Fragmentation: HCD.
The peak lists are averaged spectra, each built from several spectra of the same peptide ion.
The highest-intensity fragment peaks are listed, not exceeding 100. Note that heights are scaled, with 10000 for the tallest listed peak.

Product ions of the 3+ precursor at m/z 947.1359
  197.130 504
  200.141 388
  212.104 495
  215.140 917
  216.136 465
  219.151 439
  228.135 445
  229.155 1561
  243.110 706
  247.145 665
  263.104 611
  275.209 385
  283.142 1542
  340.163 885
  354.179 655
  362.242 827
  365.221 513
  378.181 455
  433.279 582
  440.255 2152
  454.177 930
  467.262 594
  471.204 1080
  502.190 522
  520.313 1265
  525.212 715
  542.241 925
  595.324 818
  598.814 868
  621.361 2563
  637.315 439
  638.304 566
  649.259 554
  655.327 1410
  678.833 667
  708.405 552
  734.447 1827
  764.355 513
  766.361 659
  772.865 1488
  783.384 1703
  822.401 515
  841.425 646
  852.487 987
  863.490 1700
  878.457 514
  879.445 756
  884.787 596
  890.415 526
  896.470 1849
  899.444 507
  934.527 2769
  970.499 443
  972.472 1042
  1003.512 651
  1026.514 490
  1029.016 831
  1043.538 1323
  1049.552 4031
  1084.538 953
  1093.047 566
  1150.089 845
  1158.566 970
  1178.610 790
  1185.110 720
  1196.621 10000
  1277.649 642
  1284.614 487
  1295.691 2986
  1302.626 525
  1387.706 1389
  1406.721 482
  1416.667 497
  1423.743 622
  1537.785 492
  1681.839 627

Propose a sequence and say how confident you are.
MGPGQALQLFDGSNQVFDAEITSASKK [0.99]

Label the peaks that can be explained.
197.130 [IT-H2O internal], 200.141 [QV-CO internal], 212.104 [GPG internal], 215.140 [IT internal], 216.136 [SK internal], 219.151 [VF-CO internal], 228.135 [QV internal], 243.110 [NQ internal], 247.145 [VF internal], 263.104 [FD internal], 275.209 [y2], 283.142 [PGQ internal], 340.163 [GPGQ internal], 354.179 [PGQA internal], 362.242 [y3], 433.279 [y4], 454.177 [b5-NH3], 467.262 [PGQAL internal], 471.204 [b5], 520.313 [y5], 525.212 [b6-NH3], 542.241 [b6], 595.324 [PGQALQ internal], 598.814 [y11^2], 621.361 [y6], 637.315 [b7-H2O], 638.304 [b7-NH3], 655.327 [b7], 734.447 [y7], 766.361 [b8-NH3], 783.384 [b8], 841.425 [y16^2], 863.490 [y8], 878.457 [b9-H2O], 879.445 [b9-NH3], 896.470 [b9], 934.527 [y9], 972.472 [y18^2], 1026.514 [b10-NH3], 1029.016 [y19^2], 1043.538 [b10], 1049.552 [y10], 1084.538 [y20-NH3^2], 1093.047 [y20^2], 1158.566 [b11], 1178.610 [y11-H2O], 1185.110 [y22^2], 1196.621 [y11], 1277.649 [y24^2], 1284.614 [b13-H2O], 1295.691 [y12], 1302.626 [b13], 1406.721 [y13-NH3], 1416.667 [b14], 1423.743 [y13], 1537.785 [y14], 1681.839 [y16]

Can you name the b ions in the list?
b5, b6, b7, b8, b9, b10, b11, b13 and b14.

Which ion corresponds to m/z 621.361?
The peak at m/z 621.361 belongs to y6, i.e. the last 6 residues (TSASKK), charge 1+.